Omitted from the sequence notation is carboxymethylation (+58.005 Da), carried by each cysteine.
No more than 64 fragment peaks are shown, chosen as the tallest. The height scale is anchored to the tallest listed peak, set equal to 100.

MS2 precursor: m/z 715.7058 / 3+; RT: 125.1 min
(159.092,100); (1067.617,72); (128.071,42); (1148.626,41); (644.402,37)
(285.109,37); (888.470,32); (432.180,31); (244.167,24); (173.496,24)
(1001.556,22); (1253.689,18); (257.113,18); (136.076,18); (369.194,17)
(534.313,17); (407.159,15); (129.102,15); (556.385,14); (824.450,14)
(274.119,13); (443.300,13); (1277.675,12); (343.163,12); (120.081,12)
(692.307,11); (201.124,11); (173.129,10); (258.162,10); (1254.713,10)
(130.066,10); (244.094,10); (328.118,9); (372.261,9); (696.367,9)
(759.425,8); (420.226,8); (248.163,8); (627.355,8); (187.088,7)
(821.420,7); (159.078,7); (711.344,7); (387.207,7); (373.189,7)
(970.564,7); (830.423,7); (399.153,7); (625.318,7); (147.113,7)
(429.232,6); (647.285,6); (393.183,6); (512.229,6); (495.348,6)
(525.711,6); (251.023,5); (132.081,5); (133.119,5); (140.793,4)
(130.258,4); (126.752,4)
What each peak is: immonium W = 159.092; y10 = 1067.617; y2 = 244.167; y11 = 1253.689; immonium Y = 136.076; b3-18 = 369.194; y10^2+ = 534.313; int ENY = 407.159; y1-18 = 129.102; y5 = 556.385; y4 = 443.300; int VEN = 343.163; b2 = 201.124; a2 = 173.129; int PDD = 328.118; y3 = 372.261; y11^2+ = 627.355; y14-18^2+ = 821.420; b6-18 = 711.344; b3 = 387.207; int SWV = 373.189; y9 = 970.564; y14^2+ = 830.423; int PDDA = 399.153; int PDDALL = 625.318; y1 = 147.113
Possible sequences:
1. LSWVENYWPDDALLAKPK, confident
Mods: none
Molecular formula: C102H149N23O28
Monoisotopic mass: 2144.0942 Da
Explained intensity: 47%
From protein: Lysine-specific demethylase PHF2 (PHF2, O75151)
Order not fixed by the main ion series: L1-S2, E5-Y7, D10-L13

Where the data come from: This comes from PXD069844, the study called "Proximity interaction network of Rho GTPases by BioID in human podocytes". Sample origin: Homo sapiens. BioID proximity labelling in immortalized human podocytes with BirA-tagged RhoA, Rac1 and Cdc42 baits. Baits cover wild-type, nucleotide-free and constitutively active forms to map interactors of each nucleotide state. Sample conditions: material: immortalized podocytes, streptavidin pulldown; treatment: BioID bait Cdc42; genotype: wild type. Digested with trypsin. Spectrometer: Orbitrap Fusion.